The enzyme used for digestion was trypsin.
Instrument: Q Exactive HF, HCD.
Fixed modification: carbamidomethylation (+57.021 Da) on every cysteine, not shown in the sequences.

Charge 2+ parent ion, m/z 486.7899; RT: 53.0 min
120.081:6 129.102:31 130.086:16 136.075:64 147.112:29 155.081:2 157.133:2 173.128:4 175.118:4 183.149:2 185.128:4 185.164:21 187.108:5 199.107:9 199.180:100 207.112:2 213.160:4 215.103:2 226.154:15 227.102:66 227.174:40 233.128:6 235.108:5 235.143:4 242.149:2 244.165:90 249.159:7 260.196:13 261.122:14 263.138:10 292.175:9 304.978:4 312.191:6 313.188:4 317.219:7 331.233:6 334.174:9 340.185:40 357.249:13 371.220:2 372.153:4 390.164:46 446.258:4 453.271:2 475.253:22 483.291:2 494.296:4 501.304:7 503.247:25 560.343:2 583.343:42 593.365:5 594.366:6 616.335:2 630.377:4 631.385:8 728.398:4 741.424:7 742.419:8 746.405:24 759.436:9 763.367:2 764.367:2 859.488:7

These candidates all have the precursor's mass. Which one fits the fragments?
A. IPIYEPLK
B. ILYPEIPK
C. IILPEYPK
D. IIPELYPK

B, namely ILYPEIPK.

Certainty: 0.99
Identified fragments:
ion	m/z
y1	147.112
y2	244.165
y3	357.249
y5	583.343
y5²⁺	292.175
y6	746.405
y7	859.488
b2	227.174
b5	616.335
y1-H2O	129.102
y1-NH3	130.086
y2-H2O	226.154
y6-H2O	728.398
a2	199.180
internal PE-CO	199.107
internal PE	227.102
internal YP-CO	233.128
internal YP	261.122
internal PEI	340.185
internal YPE-H2O	372.153
internal YPE	390.164
internal LYPE	503.247
imm Y	136.075
Likely also present: KTVTAM(ox)DVVYALK, 3+, precursor 485.60. Ions: y2 260.196, y3 331.233, y4 494.296, b5 501.304, y5 593.365, b7 763.367